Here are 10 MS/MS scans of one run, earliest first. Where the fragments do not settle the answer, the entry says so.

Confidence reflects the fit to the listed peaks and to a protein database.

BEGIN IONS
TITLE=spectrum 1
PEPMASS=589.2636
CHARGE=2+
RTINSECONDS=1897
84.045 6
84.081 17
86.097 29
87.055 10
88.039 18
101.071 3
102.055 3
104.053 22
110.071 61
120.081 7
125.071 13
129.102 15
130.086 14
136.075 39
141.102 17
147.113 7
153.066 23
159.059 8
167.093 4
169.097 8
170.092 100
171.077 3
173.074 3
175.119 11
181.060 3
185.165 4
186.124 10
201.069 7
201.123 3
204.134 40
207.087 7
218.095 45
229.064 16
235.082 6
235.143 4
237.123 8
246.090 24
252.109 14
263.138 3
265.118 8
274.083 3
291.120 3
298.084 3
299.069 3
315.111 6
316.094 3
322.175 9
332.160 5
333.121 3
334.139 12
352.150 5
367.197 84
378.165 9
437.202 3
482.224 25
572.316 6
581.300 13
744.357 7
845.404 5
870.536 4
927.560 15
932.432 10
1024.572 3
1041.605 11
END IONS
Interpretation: NMSTYVDYK(cam)
Match probability: 0.30
Alternatives: NMSTYVD(cam)YK (prob. 0.10); something unlisted (prob. 0.60)
The fragments leave the site open.
Peak labels for the first candidate:
204.134,y1
367.197,y2
482.224,y3
581.300,y4
744.357,y5
845.404,y6
932.432,y7
246.090,b2
333.121,b3
186.124,y1-H2O
229.064,b2-NH3
315.111,b3-H2O
316.094,b3-NH3
87.055,a1
218.095,a2
334.139,internal STY-H2O
352.150,internal STY
378.165,internal YVD
88.039,imm D
104.053,imm M
136.075,imm Y

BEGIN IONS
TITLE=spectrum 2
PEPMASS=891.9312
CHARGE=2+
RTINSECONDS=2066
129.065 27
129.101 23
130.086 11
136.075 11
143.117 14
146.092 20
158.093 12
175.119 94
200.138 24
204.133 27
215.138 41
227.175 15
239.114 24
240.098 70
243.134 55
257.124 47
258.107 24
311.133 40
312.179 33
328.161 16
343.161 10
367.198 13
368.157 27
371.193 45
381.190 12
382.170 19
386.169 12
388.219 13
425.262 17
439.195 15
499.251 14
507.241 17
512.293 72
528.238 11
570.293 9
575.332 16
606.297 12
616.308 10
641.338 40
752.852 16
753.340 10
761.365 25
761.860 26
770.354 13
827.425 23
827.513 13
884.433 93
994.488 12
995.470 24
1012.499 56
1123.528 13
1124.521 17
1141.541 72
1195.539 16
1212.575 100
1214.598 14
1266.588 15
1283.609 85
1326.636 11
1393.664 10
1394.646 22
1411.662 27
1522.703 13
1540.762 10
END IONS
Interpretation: IEQQAAEQGWESLHR isolated at M+1
Match probability: 0.99
Alternatives: none close
Peak labels:
175.119,y1
312.179,y2
425.262,y3
512.293,y4
827.425,y6
884.433,y7
1012.499,y8
1212.575,y10
1283.609,y11
1411.662,y12
243.134,b2
371.193,b3
499.251,b4
570.293,b5
770.354,b7
1141.541,b10
158.093,y1-NH3
994.488,y8-H2O
995.470,y8-NH3
1195.539,y10-NH3
1266.588,y11-NH3
1393.664,y12-H2O
1394.646,y12-NH3
1522.703,y13-NH3
761.365,y13-H2O^2
761.860,y13-NH3^2
753.340,b7-NH3
1123.528,b10-H2O
215.138,a2
240.098,internal EQ-H2O
257.124,internal QQ
258.107,internal EQ
328.161,internal QQA
368.157,internal EQQ-H2O
386.169,internal EQQ

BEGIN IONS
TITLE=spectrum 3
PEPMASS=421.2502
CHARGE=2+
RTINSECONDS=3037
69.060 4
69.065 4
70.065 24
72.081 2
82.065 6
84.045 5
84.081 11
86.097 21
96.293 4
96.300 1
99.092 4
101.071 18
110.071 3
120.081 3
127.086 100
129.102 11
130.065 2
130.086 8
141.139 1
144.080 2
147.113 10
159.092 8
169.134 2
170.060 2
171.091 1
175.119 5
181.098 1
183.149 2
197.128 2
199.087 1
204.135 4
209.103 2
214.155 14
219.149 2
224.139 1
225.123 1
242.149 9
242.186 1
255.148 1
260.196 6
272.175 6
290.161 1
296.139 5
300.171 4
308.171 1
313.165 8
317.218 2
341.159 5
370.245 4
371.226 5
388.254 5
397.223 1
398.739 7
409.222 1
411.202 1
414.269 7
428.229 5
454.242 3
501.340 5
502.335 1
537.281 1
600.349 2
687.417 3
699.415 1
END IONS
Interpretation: (cam)-ALWPLGK
Match probability: 0.55
Alternatives: something unlisted (prob. 0.45)
Peak labels:
147.113,y1
204.135,y2
317.218,y3
414.269,y4
600.349,y5
242.149,b2
428.229,b3
129.102,y1-H2O
130.086,y1-NH3
224.139,b2-H2O
101.071,a1
214.155,a2
397.223,internal LWP
454.242,internal WPLG
70.065,imm P
84.081,imm K-NH3
86.097,imm L/I
159.092,imm W

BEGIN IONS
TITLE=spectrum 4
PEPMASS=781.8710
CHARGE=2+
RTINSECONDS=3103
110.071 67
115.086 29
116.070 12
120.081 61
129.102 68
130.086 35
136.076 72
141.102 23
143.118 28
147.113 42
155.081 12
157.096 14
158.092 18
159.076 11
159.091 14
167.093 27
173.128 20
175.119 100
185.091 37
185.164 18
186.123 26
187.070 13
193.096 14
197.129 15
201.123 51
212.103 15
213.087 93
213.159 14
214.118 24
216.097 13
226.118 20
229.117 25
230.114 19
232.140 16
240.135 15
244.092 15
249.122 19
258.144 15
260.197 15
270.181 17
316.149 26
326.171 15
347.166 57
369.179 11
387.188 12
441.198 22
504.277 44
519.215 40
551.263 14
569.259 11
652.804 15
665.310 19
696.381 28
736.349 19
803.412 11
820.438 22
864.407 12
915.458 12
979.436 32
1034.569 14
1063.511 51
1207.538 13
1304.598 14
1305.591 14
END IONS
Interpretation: SGIPDIDQANC(cam)MIK isolated at M+1
Match probability: 0.99
Alternatives: none close
Peak labels:
147.113,y1
260.197,y2
551.263,y4
665.310,y5
736.349,y6
864.407,y7
979.436,y8
1207.538,y10
1304.598,y11
652.804,y11^2
258.144,b3
129.102,y1-H2O
130.086,y1-NH3
240.135,b3-H2O
1305.591,y11 isotope

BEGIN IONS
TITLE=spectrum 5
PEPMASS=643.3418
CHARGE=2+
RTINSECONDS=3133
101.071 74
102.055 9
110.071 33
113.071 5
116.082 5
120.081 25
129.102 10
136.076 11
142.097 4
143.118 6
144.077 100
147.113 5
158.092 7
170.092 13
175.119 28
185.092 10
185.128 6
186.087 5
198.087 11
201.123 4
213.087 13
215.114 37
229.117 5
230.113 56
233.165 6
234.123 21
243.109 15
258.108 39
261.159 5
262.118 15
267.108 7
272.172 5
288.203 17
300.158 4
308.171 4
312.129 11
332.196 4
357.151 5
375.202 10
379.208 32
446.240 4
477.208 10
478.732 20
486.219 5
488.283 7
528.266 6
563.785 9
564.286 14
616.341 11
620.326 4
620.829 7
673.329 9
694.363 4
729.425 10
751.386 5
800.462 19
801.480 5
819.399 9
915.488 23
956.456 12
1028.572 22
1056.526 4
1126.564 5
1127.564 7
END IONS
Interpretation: (cam)-AELDALQAEIR
Match probability: 0.60
Alternatives: AE(cam)LDALQAEIR (prob. 0.10); something unlisted (prob. 0.30)
The fragments leave the site open.
Peak labels for the first candidate:
175.119,y1
288.203,y2
488.283,y4
616.341,y5
729.425,y6
800.462,y7
915.488,y8
1028.572,y9
258.108,b2
486.219,b4
158.092,y1-NH3
300.158,y5-NH3^2
101.071,a1
230.113,a2
102.055,imm E

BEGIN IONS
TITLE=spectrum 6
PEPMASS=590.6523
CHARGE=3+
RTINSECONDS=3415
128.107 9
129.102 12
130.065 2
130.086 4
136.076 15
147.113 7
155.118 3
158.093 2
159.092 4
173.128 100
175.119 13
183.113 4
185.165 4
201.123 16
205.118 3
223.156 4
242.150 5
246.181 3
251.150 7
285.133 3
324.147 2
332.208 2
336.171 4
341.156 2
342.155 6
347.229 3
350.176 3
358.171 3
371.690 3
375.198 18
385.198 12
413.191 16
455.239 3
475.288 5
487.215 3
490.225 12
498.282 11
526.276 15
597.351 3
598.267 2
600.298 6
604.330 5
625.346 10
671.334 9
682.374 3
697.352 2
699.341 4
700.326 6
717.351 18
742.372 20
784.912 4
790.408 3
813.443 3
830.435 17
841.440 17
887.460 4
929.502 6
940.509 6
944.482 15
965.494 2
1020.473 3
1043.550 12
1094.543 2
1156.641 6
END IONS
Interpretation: KGD(cam)EIAAVVLQVDAER
Match probability: 0.25
Alternatives: KGDE(cam)IAAVVLQVDAER (prob. 0.20); (cam)-KGDEIAAVVLQVDAER (prob. 0.20); K(cam)GDEIAAVVLQVDAER (prob. 0.05); something unlisted (prob. 0.30)
The fragments leave the site open.
Peak labels for the first candidate:
175.119,y1
375.198,y3
490.225,y4
717.351,y6
830.435,y7
929.502,y8
358.171,b3
487.215,b4
600.298,b5
671.334,b6
336.171,b6^2
742.372,b7
371.690,b7^2
841.440,b8
940.509,b9
158.093,y1-NH3
699.341,y6-H2O
700.326,y6-NH3
350.176,y6-H2O^2
813.443,a8
242.150,internal AAV

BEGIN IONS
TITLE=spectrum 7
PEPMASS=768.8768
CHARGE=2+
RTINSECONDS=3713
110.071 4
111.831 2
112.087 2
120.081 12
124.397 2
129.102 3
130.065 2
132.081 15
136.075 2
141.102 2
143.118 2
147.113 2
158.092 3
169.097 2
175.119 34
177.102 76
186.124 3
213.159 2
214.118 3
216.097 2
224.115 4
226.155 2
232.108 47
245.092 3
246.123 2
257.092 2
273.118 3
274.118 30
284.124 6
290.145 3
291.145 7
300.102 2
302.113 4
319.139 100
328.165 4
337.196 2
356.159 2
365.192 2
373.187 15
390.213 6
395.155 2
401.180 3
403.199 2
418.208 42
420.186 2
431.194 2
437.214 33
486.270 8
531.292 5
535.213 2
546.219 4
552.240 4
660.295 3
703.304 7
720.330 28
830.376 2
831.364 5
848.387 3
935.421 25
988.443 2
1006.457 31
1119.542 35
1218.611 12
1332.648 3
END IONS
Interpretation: (cam)-FNVLASQPADFDR
Match probability: 0.90
Alternatives: none close
Peak labels:
175.119,y1
290.145,y2
437.214,y3
552.240,y4
720.330,y6
848.387,y7
935.421,y8
1006.457,y9
1119.542,y10
1218.611,y11
1332.648,y12
319.139,b2
418.208,b3
531.292,b4
158.092,y1-NH3
273.118,y2-NH3
420.186,y3-NH3
535.213,y4-NH3
703.304,y6-NH3
830.376,y7-H2O
831.364,y7-NH3
988.443,y9-H2O
302.113,b2-NH3
401.180,b3-NH3
177.102,a1
291.145,a2
390.213,a3
141.102,internal PA-CO
169.097,internal PA
186.124,internal NV-CO
213.159,internal VL
214.118,internal NV
216.097,internal SQ
284.124,internal PAD
431.194,internal PADF
546.219,internal PADFD
112.087,imm R-NH3
120.081,imm F

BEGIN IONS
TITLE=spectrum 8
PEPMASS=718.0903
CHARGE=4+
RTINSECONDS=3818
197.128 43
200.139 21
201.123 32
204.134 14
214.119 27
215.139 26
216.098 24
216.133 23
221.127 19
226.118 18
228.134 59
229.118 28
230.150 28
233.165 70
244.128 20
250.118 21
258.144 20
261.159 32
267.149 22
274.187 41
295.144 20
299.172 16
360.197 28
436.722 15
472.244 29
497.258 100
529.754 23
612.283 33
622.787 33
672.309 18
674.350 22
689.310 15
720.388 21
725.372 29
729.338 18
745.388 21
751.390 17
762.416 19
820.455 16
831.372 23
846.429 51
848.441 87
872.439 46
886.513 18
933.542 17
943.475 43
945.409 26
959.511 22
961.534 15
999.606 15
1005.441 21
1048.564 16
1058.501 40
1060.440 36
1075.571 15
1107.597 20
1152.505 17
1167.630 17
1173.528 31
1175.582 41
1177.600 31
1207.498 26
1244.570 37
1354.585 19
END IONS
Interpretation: TADKDSATSQFFINVADN(deam)AFLDHGQR
Match probability: 0.99
Alternatives: none close
Peak labels:
360.197,y3
497.258,y4
612.283,y5
725.372,y6
872.439,y7
436.722,y7^2
943.475,y8
472.244,y8^2
1058.501,y9
529.754,y9^2
1173.528,y10
1244.570,y11
622.787,y11^2
672.309,y12^2
729.338,y13^2
689.310,b7
1005.441,b10
1152.505,b11

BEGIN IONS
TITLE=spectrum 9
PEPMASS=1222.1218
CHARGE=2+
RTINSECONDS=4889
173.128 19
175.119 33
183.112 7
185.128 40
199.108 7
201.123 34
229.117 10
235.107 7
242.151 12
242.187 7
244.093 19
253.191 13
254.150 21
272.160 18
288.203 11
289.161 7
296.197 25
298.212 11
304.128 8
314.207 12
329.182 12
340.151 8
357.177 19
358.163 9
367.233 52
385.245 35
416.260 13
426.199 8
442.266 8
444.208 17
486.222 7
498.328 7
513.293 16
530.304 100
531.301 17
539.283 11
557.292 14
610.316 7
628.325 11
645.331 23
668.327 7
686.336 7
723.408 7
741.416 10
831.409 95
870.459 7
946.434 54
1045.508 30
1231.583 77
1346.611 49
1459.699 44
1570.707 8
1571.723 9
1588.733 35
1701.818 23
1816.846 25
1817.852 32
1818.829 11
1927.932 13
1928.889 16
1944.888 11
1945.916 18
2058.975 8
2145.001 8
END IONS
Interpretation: IAISLQDLELDWVDWDNGALR isolated at M+1
Match probability: 0.99
Alternatives: none close
Peak labels:
175.119,y1
288.203,y2
416.260,y4
530.304,y5
645.331,y6
831.409,y7
946.434,y8
1045.508,y9
1231.583,y10
1346.611,y11
1459.699,y12
1588.733,y13
1701.818,y14
1816.846,y15
1944.888,y16
2145.001,y18
185.128,b2
298.212,b3
385.245,b4
498.328,b5
741.416,b7
1571.723,y13-NH3
367.233,b4-H2O
723.408,b7-H2O
173.128,internal IS-CO
183.112,internal IS-H2O
201.123,internal IS
229.117,internal DL
242.151,internal LQ
244.093,internal QD
254.150,internal AIS-H2O
272.160,internal AIS
296.197,internal ISL-H2O
314.207,internal ISL
329.182,internal SLQ
340.151,internal DLE-H2O
357.177,internal LQD
358.163,internal DLE
442.266,internal ISLQ
444.208,internal SLQD
486.222,internal QDLE
1817.852,y15 isotope

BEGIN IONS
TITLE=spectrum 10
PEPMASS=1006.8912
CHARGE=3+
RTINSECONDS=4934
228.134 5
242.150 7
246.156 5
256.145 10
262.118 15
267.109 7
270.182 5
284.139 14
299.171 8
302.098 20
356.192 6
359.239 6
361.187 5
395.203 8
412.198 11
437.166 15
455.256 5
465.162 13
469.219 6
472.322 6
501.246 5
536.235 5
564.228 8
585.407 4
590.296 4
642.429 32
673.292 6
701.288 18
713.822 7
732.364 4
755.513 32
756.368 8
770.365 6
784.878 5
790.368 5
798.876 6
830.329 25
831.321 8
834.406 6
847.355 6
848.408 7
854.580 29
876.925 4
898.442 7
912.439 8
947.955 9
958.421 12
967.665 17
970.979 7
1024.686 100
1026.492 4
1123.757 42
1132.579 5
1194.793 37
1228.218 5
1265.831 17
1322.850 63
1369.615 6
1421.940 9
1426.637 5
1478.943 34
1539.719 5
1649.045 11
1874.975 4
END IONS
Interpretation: ADDYVHEKPWQGIGVGAAVGLVLGLLLAR isolated at M+1
Match probability: 0.99
Alternatives: none close
Peak labels:
246.156,y2
359.239,y3
472.322,y4
585.407,y5
642.429,y6
755.513,y7
854.580,y8
967.665,y9
1024.686,y10
1123.757,y11
1194.793,y12
1265.831,y13
1322.850,y14
1478.943,y16
1649.045,y18
302.098,b3
465.162,b4
564.228,b5
701.288,b6
830.329,b7
958.421,b8
1369.615,b11
1426.637,b12
713.822,b12^2
1539.719,b13
770.365,b13^2
798.876,b14^2
848.408,b15^2
876.925,b16^2
912.439,b17^2
947.955,b18^2
790.368,b14-NH3^2
437.166,a4
536.235,a5
673.292,a6
228.134,internal GIG
242.150,internal AAV
256.145,internal PW-CO
267.109,internal HE
270.182,internal IGV
284.139,internal PW
299.171,internal QGI
356.192,internal QGIG
395.203,internal HEK
412.198,internal PWQ
469.219,internal PWQG

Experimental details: Sample from Escherichia coli. enzyme=trypsin. Acquisition details: instrument Q Exactive, fragmentation HCD.